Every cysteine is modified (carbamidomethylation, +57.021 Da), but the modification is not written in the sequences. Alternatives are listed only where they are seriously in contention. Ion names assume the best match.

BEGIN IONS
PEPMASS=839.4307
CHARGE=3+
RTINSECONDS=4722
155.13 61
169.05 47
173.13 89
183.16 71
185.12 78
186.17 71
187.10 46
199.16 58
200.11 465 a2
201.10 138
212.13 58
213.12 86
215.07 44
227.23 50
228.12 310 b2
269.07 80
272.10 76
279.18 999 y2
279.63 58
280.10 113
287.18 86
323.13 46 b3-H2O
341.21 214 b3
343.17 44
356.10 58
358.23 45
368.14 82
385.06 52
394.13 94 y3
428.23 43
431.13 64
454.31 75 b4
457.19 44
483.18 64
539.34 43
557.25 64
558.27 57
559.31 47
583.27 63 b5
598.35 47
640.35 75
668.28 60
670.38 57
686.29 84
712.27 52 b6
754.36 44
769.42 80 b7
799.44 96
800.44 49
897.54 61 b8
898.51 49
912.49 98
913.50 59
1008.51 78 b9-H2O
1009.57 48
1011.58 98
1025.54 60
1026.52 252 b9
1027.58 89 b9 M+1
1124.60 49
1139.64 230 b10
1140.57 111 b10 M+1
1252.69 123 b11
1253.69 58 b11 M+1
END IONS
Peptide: NIILEEGKEILVGDVGQTVDDPY
Probability: 0.99
Could also be: none close
Modified residues: none
Theoretical neutral mass: 2515.2694 Da
Precursor error: +0.4 ppm
Share of listed intensity explained: 53%
Bond coverage: 12 of 22
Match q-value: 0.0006
Precursor neutral mass: 2515.270 Da
Order not fixed by the main ion series: N1-I2, V12-D20, P22-Y23

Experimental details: Enzyme: trypsin. Fragmentation mode: HCD. MS2 resolution: low (0.5 m/z tolerance).